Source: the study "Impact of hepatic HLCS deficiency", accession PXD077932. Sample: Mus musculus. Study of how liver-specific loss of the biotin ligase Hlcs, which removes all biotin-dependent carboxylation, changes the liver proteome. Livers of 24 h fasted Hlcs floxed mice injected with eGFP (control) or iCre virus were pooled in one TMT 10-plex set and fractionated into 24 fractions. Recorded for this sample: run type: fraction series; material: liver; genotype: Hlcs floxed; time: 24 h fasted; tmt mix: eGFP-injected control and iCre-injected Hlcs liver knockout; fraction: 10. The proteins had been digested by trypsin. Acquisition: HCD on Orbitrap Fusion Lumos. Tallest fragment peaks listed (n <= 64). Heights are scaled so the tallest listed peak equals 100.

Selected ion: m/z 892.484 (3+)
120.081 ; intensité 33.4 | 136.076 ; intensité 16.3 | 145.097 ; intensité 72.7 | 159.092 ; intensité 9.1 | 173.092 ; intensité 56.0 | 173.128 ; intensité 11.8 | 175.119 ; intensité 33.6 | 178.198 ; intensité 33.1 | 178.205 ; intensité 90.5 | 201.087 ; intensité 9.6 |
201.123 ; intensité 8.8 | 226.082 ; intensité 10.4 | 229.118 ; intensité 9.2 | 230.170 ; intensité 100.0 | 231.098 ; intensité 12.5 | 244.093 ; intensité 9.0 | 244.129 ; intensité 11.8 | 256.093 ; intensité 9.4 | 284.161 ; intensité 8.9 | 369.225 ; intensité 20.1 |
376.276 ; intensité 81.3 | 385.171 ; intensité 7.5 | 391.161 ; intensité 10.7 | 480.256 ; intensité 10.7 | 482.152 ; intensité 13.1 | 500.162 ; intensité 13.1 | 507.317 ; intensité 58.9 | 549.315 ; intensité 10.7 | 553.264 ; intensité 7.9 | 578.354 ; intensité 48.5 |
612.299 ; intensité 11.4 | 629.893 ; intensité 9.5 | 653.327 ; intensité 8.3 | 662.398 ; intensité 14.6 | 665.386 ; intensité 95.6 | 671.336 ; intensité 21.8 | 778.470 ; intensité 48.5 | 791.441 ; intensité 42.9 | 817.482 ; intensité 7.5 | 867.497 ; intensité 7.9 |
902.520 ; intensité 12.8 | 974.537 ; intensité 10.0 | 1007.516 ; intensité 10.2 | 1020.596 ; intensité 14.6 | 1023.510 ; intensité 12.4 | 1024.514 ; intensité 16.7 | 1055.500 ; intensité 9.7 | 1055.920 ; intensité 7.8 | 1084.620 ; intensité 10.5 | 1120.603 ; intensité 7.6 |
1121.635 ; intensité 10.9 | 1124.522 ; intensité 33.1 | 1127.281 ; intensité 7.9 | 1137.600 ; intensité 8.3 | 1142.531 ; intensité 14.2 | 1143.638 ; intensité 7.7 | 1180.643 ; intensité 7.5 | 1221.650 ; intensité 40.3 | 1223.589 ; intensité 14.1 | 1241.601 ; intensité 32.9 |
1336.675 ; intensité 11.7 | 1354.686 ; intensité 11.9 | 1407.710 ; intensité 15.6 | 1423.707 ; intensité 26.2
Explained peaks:
376.28  y1
507.32  y2
578.35  y3
665.39  y4
778.47  y5
1020.60  y7
1121.64  y8
671.34  b7
1055.50  b11
1142.53  b12
1241.60  b13
1354.69  b14
553.26  b6-NH3
653.33  b7-H2O
1124.52  b12-H2O
1223.59  b13-H2O
1336.68  b14-H2O
1423.71  b15-H2O
385.17  internal PTGE
230.17  whole tag
Sequences that fit:
- LGPSQSTPTGESVISITELISAMK(tmt) [very high]
Elemental formula: C113[13C]4H200N27[15N]O40S
Theoretical neutral mass: 2674.4302 Da
Bonds covered: 12 of 23
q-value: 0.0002
Protein: Mitochondrial proton/calcium exchanger protein (Letm1, Q9Z2I0)
Taxon: Mus musculus
Observed mass: 2674.430 Da
Order taken from the database: L1-T7, P8-E11, S15-I16, E18-L19